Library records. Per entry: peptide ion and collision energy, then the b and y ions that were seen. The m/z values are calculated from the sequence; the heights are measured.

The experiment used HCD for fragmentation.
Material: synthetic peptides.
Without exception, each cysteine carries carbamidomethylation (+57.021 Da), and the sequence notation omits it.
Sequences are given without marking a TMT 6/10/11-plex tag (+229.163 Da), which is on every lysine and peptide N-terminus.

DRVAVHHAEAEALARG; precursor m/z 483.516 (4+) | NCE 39
232.1404	20	y_2
251.1528	30	b_2^2+
303.1775	90	y_3
336.2055	40	b_4^2+
345.1971	90	b_1
348.8682	130	b_7^3+
372.5472	80	b_8^3+
385.7397	70	b_5^2+
415.5614	100	b_9^3+
416.2616	100	y_4
439.2405	50	b_10^3+
454.2692	999	b_6^2+
482.2547	20	b_11^3+
487.2987	240	y_5
501.2982	30	b_2
512.7621	20	y_10^2+
522.7986	120	b_7^2+
558.3172	40	b_8^2+
616.3413	110	y_6
622.8385	40	b_9^2+
658.3571	20	b_10^2+
671.4038	30	b_4
687.3784	190	y_7
722.8784	20	b_11^2+
770.4722	80	b_5
816.4210	130	y_8
887.4581	100	y_9
907.5311	70	b_6

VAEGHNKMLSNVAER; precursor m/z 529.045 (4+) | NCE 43
175.1190	739	y_1
304.1616	60	y_2
329.2386	290	b_1
362.2030	569	b_5^2+
375.1987	190	y_3
398.9047	929	b_7^3+
400.2757	300	b_2
419.2245	629	b_6^2+
442.5849	150	b_8^3+
474.2671	150	y_4
480.2795	70	b_9^3+
528.9541	100	y_12^3+
529.3184	999	b_3
547.3045	50	b_11^3+
586.3398	979	b_4
588.3100	130	y_5
597.8534	70	b_7^2+
638.8658	140	y_9^2+
663.3737	30	b_8^2+
675.3420	430	y_6
695.8873	210	y_10^2+
723.3987	70	b_5
788.4261	190	y_7
919.4666	120	y_8

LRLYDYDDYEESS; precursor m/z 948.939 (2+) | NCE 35
106.0499	40	y_1
193.0819	70	y_2
343.2543	20	b_1
499.3554	30	b_2
527.3002	20	b_6^2+
584.8137	290	b_7^2+
642.3271	999	b_8^2+
723.8588	150	b_9^2+
775.5027	20	b_4
788.3801	270	b_10^2+
852.9014	110	b_11^2+
890.5297	120	b_5
896.4174	20	b_12^2+
1168.6200	50	b_7
1283.6470	120	b_8
1446.7102	10	b_9
1575.7528	10	b_10

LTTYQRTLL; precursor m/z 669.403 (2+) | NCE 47
132.1019	60	y_1
245.1860	80	y_2
343.2543	599	b_1
444.3019	490	b_2
496.7899	100	b_6^2+
502.3347	120	y_4
545.3496	999	b_3
630.3933	70	y_5
708.4130	340	b_4
793.4567	100	y_6
836.4716	240	b_5
894.5043	80	y_7
995.5520	130	y_8

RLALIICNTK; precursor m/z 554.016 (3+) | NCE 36
193.6393	30	b_1^2+
239.1653	10	y_2^2+
250.1813	10	b_2^2+
285.6999	110	b_3^2+
342.2419	390	b_4^2+
376.2021	80	y_4^2+
376.2757	440	y_1
386.2713	40	b_1
398.7840	819	b_5^2+
432.7442	20	y_5^2+
455.3260	490	b_6^2+
477.3234	509	y_2
499.3554	10	b_2
535.3413	280	b_7^2+
570.3925	70	b_3
591.3663	719	y_3
592.3628	320	b_8^2+
642.8866	50	b_9^2+
683.4766	410	b_4
751.3970	999	y_4
796.5606	629	b_5
864.4811	330	y_5
909.6447	190	b_6
977.5651	30	y_6
1069.6753	30	b_7
1161.6863	10	y_8
1183.7183	30	b_8